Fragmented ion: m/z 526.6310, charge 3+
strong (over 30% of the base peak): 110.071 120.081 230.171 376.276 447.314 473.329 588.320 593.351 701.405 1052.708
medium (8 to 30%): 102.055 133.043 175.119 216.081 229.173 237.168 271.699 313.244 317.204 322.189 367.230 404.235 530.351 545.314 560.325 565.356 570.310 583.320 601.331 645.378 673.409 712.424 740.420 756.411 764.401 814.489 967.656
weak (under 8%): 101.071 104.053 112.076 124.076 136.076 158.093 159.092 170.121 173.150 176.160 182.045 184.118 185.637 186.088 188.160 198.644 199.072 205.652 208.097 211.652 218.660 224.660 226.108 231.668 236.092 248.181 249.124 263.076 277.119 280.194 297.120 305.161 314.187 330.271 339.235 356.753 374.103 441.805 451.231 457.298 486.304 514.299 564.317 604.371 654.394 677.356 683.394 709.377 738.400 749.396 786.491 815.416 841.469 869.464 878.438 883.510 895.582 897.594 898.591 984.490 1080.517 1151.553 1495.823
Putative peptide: (+229.16)-SSPSIIC(+57.02)MPK(+229.16), probability 0.99
Chemical formula: C63[13C]8H122N14[15N]2O19S2; Theoretical neutral mass: 1576.8723 Da; Error: -0.7 ppm; Matched intensity: 35%; Bond coverage: 8 of 9; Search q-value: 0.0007; From protein: CCR4-NOT transcription complex subunit 2 (CNOT2, Q9NZN8); Protein's organism: Homo sapiens; Observed mass: 1576.871 Da; Residues whose order the peaks leave open: P3-S4
Fragment assignments:
230.17: cleaved tag
473.33: y2
376.28: y1
588.32: b4
701.41: b5
673.41: a5
570.31: b4-H2O
133.04: imm. C(cam)
404.24: b2
237.17: y2^2
814.49: b6
764.40: y4
317.20: b1
560.33: a4
104.05: imm. M
604.37: y3
683.39: b5-H2O
786.49: a6

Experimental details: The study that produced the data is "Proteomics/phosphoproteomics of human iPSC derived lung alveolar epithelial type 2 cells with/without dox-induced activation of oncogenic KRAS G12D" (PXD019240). The sample is from Homo sapiens. The protease here was trypsin. Data were collected on Q Exactive HF-X. Fragment peaks have been charge-reduced to 1+ wherever their charge could be determined.